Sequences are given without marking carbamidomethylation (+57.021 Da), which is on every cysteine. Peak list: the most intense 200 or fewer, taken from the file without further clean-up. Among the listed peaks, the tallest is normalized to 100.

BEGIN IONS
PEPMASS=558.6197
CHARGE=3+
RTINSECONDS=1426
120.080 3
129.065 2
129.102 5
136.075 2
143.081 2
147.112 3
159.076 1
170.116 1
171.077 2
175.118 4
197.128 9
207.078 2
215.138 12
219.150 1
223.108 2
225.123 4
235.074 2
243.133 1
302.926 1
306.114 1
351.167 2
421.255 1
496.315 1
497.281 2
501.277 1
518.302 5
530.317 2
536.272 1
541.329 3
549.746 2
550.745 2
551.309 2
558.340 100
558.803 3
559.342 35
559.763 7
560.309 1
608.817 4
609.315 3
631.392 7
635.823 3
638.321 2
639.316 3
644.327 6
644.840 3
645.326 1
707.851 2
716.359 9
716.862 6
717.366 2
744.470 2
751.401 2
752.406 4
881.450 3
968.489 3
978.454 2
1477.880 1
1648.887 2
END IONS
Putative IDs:
#1 EIGSADENNLITNRK: confident
Modifications: none
Monoisotopic mass: 1672.8380 Da
Matched intensity: 27%
Cleavages seen: 8 of 14
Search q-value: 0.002
Protein's organism: Caenorhabditis elegans
Observed mass: 1672.837 Da
Stretches of unproven order: E1-I2, G3-S4, E7-N9, T12-R14
Annotation:
129.102  y1-H2O
147.112  y1
159.076  SA internal
215.138  a2
225.123  b2-H2O
243.133  b2
501.277  y4-NH3
518.302  y4
551.309  y9++
608.817  y10++
609.315  y10++ iso1
631.392  y5
635.823  y11-NH3++
644.327  y11++
707.851  y13-NH3++
716.359  y13++
716.862  y13++ iso1
717.366  y13++ iso2
744.470  y6

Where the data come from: In terms of species, the sample is from Caenorhabditis elegans. Sample details: material: embryos; treatment: heat stress (26 °C); extract: GFP-Trap immunoprecipitation. Proteolysis was carried out with trypsin. Spectra were recorded on Orbitrap Exploris 480 using HCD fragmentation.